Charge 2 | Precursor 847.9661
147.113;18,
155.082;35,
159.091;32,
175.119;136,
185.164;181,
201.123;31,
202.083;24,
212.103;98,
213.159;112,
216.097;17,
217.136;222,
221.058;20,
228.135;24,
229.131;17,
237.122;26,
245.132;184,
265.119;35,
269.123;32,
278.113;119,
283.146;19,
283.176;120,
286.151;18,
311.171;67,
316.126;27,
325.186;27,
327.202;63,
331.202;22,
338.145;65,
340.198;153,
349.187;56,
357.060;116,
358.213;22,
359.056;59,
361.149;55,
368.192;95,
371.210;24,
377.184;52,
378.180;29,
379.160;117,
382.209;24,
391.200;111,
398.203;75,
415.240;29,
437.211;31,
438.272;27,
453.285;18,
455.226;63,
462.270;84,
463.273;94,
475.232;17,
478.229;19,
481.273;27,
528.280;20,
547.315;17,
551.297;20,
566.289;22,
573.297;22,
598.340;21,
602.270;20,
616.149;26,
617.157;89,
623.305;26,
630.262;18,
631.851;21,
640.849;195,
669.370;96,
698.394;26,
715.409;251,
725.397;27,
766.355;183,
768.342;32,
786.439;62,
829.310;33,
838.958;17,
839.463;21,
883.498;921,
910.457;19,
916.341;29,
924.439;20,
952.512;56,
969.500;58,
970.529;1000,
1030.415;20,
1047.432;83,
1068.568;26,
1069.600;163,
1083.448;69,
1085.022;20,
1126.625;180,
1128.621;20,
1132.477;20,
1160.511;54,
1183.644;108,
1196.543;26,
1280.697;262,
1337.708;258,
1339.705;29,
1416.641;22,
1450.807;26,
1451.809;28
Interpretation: MLLGPGGVSPAPATSLAR (confidence 0.99)
Monoisotopic mass: 1693.9185 Da; Matched intensity: 59%; Protein match: RCG34418, isoform CRA_a (Ccdc137, A6HLD2); Position in protein: 228-245; Species: Rattus norvegicus; Order not shown by the fragments: M1-L2, P12-A13, T14-A17
Peak assignments:
175.12  y1
547.32  y5
715.41  y7
786.44  y8
883.50  y9
970.53  y10
1069.60  y11
1126.63  y12
1183.64  y13
1280.70  y14
640.85  y14(2+)
1337.71  y15
669.37  y15(2+)
1450.81  y16
245.13  b2
358.21  b3
415.24  b4
725.40  b8
229.13  y2-NH3
698.39  y7-NH3
952.51  y10-H2O
631.85  y14-H2O(2+)
551.30  b6-H2O
217.14  a2
838.96  precursor-H2O(2+)
839.46  precursor-NH3(2+)
155.08  int. GP
201.12  int. SL
212.10  int. GPG
269.12  int. GPGG
311.17  int. PGGV
325.19  int. LGPG
398.20  int. PGGVS
1451.81  y16 13C

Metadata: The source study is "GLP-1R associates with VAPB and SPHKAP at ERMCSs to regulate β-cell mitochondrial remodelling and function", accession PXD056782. Organism of origin: Rattus norvegicus. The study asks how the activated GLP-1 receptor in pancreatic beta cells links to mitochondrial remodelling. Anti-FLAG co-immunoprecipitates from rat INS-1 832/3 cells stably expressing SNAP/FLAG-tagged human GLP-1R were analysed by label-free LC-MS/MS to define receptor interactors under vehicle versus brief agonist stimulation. The sample: material: beta cell line (insulinoma cells); extract: anti-FLAG co-immunoprecipitate, on-bead tryptic digest. Protein cleavage by trypsin. Acquired on Q Exactive with HCD.